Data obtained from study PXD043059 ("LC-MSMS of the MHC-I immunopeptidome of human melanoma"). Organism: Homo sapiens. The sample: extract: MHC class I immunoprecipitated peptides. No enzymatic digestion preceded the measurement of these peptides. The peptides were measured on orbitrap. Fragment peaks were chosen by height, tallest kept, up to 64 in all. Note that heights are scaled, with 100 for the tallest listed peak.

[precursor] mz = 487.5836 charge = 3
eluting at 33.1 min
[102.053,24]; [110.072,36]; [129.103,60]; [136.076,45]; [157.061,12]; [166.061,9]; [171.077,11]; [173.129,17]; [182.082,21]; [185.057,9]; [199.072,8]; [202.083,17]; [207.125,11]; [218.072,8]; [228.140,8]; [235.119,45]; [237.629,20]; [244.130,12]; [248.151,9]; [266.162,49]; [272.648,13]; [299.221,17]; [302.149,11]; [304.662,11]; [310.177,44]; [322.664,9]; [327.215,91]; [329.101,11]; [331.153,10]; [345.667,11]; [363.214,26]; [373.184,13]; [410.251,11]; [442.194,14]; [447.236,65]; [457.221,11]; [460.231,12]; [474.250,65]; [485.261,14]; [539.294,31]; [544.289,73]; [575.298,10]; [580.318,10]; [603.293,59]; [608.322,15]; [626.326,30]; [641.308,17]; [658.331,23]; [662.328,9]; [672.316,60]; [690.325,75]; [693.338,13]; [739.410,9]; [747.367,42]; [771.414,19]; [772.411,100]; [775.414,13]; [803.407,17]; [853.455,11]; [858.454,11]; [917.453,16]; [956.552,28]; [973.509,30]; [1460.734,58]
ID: RAVM(ox)ESINPHKY, 0.99
Mods: oxidation on M4; Elemental formula: C63H101N19O19S; Calculated monoisotopic mass: 1459.7242 Da; Matched intensity: 68%; Bond coverage: 9 of 11; Protein: Elongator complex protein 1 (ELP1, O95163); Observed mass: 1459.729 Da
Identified fragments:
  110.072 immonium H
  136.076 immonium Y
  182.082 y1
  207.125 internal PH-CO
  235.119 internal PH
  237.629 b4²⁺
  266.162 internal HK
  272.648 y4²⁺
  299.221 a3
  302.149 b5²⁺
  310.177 y2
  327.215 b3
  345.667 b6²⁺
  363.214 internal PHK
  410.251 b4-CH4SO
  447.236 y3
  457.221 b4-NH3
  474.250 b4
  539.294 b5-CH4SO
  544.289 y4
  575.298 a5
  603.293 b5
  626.326 b6-CH4SO
  641.308 y5-NH3
  658.331 y5
  662.328 a6
  672.316 b6-H2O
  690.325 b6
  739.410 b7-CH4SO
  771.414 y6
  775.414 a7
  803.407 b7
  853.455 b8-CH4SO
  858.454 y7
  917.453 b8
  1460.734 precursor